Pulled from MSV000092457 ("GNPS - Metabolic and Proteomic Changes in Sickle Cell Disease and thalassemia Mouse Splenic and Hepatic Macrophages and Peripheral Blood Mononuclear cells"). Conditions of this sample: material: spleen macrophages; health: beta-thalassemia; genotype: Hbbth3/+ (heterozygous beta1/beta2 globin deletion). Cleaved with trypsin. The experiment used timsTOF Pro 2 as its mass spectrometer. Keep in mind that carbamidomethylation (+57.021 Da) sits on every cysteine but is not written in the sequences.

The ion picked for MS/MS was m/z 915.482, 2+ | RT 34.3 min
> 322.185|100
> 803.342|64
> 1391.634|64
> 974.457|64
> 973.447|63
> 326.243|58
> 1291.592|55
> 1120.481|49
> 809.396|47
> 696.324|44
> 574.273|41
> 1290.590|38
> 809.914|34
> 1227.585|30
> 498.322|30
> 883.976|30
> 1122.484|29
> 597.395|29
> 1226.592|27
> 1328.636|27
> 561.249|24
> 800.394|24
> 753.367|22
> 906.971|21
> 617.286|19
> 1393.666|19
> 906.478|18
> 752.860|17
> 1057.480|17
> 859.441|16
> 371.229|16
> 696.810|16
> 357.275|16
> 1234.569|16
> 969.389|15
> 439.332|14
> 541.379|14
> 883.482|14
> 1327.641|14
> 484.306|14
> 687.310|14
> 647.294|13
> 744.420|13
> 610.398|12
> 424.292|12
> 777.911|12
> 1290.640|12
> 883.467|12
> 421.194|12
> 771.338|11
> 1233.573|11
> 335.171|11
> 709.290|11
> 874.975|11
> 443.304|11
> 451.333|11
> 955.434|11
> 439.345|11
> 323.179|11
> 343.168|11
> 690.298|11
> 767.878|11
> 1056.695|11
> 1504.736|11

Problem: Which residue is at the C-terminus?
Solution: The residue is arginine (R).

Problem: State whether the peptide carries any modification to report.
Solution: Yes. To be listed: oxidation on M8.

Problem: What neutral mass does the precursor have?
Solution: 1828.949 Da; that is (m/z − 1.00728) times 2.

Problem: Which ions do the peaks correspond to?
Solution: {"322.185": "y2 +FR", "574.273": "y4 +HD", "803.342": "y6 +ND", "973.447": "y8 +GI", "1120.481": "y9 +M[+15.9949]", "1233.573": "y10 +L", "617.286": "y10++", "1290.590": "y11 +G", "1391.634": "y12 +T", "696.324": "y12++", "1504.736": "y13 +L", "752.860": "y13++", "809.396": "y14++ +L", "326.243": "b3 +IVL", "439.332": "b4 +L", "597.395": "b6 +TG", "955.434": "y8-H2O", "1226.592": "y11-CH4SO", "1327.641": "y12-CH4SO", "687.310": "y12-H2O++", "800.394": "y14-H2O++", "883.482": "prec-CH4SO++", "906.478": "prec-H2O++", "906.971": "prec-NH3++", "753.367": "y13++ 13C", "883.976": "prec-CH4SO++ 13C", "974.457": "y8 13C", "1227.585": "y11-CH4SO 13C", "1234.569": "y10 13C", "1291.592": "y11 13C"}

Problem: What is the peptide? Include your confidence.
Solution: IVLLTGLM[+15.9949]GINDHDFR
How sure: 0.99

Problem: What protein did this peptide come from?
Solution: Pyrin and HIN domain-containing protein 1-like (Ifi214, Q504N7), residues 8 to 23; it is shared, with other genes numbering 2.